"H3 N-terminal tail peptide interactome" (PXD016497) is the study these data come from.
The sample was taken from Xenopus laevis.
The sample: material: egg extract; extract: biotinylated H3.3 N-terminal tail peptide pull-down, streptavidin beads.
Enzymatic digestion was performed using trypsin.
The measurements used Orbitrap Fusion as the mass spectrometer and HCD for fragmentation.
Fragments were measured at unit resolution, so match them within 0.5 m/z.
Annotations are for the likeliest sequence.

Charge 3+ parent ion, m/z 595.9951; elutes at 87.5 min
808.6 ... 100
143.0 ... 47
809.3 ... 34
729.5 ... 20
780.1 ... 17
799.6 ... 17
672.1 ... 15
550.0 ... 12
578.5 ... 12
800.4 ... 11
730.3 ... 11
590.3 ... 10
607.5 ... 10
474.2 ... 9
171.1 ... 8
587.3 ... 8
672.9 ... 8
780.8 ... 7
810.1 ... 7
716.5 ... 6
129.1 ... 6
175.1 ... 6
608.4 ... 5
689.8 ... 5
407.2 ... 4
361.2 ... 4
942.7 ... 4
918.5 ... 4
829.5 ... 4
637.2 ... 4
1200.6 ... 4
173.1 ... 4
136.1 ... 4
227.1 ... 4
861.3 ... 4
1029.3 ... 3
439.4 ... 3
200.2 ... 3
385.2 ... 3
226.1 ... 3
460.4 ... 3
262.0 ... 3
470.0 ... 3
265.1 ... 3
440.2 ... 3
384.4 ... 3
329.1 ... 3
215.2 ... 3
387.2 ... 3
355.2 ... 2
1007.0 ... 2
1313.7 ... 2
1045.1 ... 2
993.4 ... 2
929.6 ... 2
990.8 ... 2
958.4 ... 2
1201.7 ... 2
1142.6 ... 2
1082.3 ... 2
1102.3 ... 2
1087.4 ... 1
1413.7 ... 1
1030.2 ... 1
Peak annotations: 175.1 is y1, 262.0 is y2, 361.2 is y3, 474.2 is y4, 587.3 is y5, 716.5 is y6, 829.5 is y7, 942.7 is y8, 550.0 is y9++, 607.5 is y10++, 672.1 is y11++, 729.5 is y12++, 780.1 is y13++, 808.6 is y14++, 171.1 is b2, 329.1 is b4, 799.6 is y14-H2O++, 143.0 is a2, 590.3 is precursor-H2O+++
First choice: GLGTDEDRLIEILVSR
Estimated confidence: very high, 99%
Could also be: -
Theoretical neutral mass: 1784.9632 Da
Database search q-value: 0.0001
Neutral mass: 1784.963 Da
Order not fixed by the main ion series: G1-L2